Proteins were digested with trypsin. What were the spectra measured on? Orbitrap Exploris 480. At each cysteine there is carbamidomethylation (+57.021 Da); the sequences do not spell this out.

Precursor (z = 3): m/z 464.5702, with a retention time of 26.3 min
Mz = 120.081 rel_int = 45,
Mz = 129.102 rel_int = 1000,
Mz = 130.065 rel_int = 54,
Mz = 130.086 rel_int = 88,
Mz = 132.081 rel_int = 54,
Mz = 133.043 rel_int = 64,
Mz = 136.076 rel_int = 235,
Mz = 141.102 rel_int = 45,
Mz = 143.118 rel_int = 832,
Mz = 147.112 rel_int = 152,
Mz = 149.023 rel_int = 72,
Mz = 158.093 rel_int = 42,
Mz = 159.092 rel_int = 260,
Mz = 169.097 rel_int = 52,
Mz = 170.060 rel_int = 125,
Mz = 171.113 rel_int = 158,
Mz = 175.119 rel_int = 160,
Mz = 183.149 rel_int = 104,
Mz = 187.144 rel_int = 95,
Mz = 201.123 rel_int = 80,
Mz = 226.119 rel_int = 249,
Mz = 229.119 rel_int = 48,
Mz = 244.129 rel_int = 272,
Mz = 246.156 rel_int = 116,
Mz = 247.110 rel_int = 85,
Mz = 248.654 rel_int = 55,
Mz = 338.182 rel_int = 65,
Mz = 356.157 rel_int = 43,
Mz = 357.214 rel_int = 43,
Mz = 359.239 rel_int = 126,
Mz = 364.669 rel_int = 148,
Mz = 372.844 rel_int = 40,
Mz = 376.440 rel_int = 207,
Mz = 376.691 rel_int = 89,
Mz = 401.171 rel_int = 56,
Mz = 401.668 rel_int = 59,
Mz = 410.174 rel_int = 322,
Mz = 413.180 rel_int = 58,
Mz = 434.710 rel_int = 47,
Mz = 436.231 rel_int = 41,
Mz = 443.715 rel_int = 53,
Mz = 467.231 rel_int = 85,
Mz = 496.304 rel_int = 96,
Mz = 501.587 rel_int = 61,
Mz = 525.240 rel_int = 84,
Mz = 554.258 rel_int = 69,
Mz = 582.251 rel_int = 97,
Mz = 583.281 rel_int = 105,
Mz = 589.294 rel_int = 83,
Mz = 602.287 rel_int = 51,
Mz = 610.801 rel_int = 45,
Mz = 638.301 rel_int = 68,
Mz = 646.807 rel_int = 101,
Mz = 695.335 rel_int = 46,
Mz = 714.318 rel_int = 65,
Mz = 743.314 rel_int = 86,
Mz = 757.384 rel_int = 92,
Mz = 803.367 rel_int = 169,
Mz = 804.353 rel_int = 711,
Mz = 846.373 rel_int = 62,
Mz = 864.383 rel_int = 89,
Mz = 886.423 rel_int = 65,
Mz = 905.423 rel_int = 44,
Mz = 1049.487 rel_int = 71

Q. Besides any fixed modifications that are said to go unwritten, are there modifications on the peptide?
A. No.

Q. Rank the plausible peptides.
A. ITKYETCHLAR 0.90

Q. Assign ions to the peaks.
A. 133.043 (imm. C(cam)), 136.076 (imm. Y), 158.093 (y1-NH3+), 175.119 (y1+), 187.144 (a2+), 246.156 (y2+), 248.654 (y4++), 359.239 (y3+), 434.710 (y7-H2O++), 443.715 (y7++), 496.304 (y4+), 525.240 (y8++), 589.294 (y9++), 757.384 (y6+), 886.423 (y7+), 1049.487 (y8+)

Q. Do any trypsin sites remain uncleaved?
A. Missed cleavage count: 1; located after K3.